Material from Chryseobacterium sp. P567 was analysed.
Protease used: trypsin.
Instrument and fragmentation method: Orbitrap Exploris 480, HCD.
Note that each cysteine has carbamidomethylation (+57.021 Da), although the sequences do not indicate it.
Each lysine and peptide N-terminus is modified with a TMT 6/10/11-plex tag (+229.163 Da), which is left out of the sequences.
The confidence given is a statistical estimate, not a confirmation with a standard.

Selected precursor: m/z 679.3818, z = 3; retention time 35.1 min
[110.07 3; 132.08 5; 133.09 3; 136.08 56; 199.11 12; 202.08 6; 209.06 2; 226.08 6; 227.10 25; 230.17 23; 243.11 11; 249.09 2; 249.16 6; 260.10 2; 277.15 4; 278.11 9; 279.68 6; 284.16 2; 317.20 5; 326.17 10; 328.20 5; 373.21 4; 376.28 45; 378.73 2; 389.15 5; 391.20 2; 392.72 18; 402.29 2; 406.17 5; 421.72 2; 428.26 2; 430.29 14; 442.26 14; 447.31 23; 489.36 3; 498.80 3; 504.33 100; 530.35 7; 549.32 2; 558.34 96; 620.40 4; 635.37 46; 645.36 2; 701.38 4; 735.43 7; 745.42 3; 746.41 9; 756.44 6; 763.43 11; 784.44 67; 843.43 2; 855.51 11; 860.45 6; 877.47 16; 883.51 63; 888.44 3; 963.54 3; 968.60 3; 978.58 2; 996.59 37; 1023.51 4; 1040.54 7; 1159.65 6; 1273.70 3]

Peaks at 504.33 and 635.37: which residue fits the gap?
Gap of 131.04 observed, consistent with residue mass 131.04 for methionine (M).

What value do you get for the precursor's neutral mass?
2035.124 Da = 3 × (m/z − 1.00728).

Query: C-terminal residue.
It is lysine (K).

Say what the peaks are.
376.28 y1
447.31 y2
504.33 y3
635.37 y4
763.43 y5
877.47 y6
1040.54 y7
317.20 b1
430.29 b2
558.34 b3
784.44 b5
883.51 b6
996.59 b7
1159.65 b8
1273.70 b9
746.41 y5-NH3
860.45 y6-NH3
1023.51 y7-NH3
978.58 b7-H2O
402.29 a2
530.35 a3
756.44 a5
855.51 a6
968.60 a7
199.11 int(PE-CO)
227.10 int(PE)
243.11 int(NQ)
249.16 int(LY-CO)
260.10 int(QM)
277.15 int(LY)
278.11 int(YN)
326.17 int(PEV)
391.20 int(LYN)
406.17 int(YNQ)
136.08 Imm-Y
230.17 cleaved tag

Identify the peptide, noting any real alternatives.
SLQPEVLYNQMGAK
Estimated confidence: 99%

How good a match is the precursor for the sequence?
A theoretical m/z of 679.3799 puts the error at +2.8 ppm.

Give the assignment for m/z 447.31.
Identity of m/z 447.31: y2 - the last 2 residues (AK), charge 1+.

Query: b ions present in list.
b1, b2, b3, b5, b6, b7, b8 and b9.

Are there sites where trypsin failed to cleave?
No.